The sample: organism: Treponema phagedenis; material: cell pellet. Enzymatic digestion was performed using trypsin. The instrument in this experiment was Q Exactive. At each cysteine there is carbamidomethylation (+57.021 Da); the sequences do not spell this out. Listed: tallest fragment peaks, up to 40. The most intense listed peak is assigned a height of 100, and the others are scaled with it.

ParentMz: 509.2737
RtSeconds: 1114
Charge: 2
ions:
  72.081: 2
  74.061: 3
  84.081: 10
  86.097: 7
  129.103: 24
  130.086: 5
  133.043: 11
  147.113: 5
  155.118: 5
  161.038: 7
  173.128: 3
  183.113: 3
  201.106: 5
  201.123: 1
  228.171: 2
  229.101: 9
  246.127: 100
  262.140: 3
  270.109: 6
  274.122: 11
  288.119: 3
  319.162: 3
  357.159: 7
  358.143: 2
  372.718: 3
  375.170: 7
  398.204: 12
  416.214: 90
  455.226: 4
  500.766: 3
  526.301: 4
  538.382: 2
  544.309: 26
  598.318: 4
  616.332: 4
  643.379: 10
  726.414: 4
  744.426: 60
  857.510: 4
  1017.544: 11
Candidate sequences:
* CITVKPGDK 99%
Chemical formula: C43H76N12O14S
Monoisotopic mass: 1016.5325 Da
Explained intensity: 91%
Backbone bonds with an ion: 8 of 8
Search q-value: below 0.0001
Measured neutral mass: 1016.533 Da
Residues whose order the peaks leave open: none
Peak labels: 72.081 = immonium V | 74.061 = immonium T | 84.081 = immonium K-NH3 | 86.097 = immonium L/I | 129.103 = y1-H2O | 130.086 = y1-NH3 | 133.043 = a1 | 147.113 = y1 | 173.128 = internal TV-CO | 183.113 = internal TV-H2O | 201.123 = internal TV | 228.171 = internal VK | 246.127 = a2 | 262.140 = y2 | 270.109 = internal PGD | 274.122 = b2 | 319.162 = y3 | 357.159 = b3-H2O | 372.718 = y7++ | 375.170 = b3 | 398.204 = y4-H2O | 416.214 = y4 | 500.766 = parent-NH3++ | 526.301 = y5-H2O | 544.309 = y5 | 643.379 = y6 | 726.414 = y7-H2O | 744.426 = y7 | 857.510 = y8 | 1017.544 = parent